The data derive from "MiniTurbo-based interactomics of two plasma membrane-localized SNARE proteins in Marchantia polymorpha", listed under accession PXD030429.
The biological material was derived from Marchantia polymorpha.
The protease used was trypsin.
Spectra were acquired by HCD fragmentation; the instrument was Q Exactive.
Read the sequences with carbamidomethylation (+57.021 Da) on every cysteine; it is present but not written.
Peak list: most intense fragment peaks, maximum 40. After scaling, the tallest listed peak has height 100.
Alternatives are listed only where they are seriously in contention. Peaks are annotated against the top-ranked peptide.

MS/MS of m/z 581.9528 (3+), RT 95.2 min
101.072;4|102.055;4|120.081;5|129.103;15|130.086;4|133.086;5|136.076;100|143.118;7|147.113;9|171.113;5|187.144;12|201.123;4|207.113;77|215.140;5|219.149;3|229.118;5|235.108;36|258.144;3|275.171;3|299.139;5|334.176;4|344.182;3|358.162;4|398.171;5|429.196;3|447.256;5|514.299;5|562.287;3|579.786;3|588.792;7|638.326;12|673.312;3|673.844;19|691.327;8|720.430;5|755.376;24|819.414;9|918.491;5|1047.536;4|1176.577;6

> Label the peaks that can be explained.
mz,ion
147.113,y1
275.171,y2
447.256,y4
562.287,y5
691.327,y6
819.414,y7
918.491,y8
1047.536,y9
1176.577,y10
588.792,y10^2+
638.326,y11^2+
673.844,y12^2+
755.376,y13^2+
235.108,b2
398.171,b3
129.103,y1-H2O
130.086,y1-NH3
258.144,y2-NH3
673.312,y6-H2O
579.786,y10-H2O^2+
207.113,a2
143.118,int(AV-CO)
171.113,int(AV)
201.123,int(VE-CO)
229.118,int(VE)
334.176,int(YAV)
358.162,int(VEE)
429.196,int(AVEE)
101.072,immonium Q
102.055,immonium E
136.076,immonium Y

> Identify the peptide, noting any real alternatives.
AYYAVEEVKEDATQK [almost certain]

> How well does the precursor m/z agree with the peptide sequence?
Compared with the calculated m/z (581.9527), the error amounts to +0.2 ppm.

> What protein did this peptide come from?
MPN domain-containing protein (AXG93_2930s1010, A0A176VQB3), residues 144 to 158.

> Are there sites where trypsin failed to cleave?
No cut occurred after K9, so the count is 1.

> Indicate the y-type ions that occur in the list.
y1, y2, y4, y5, y6, y7, y8, y9, y10, y11, y12 and y13.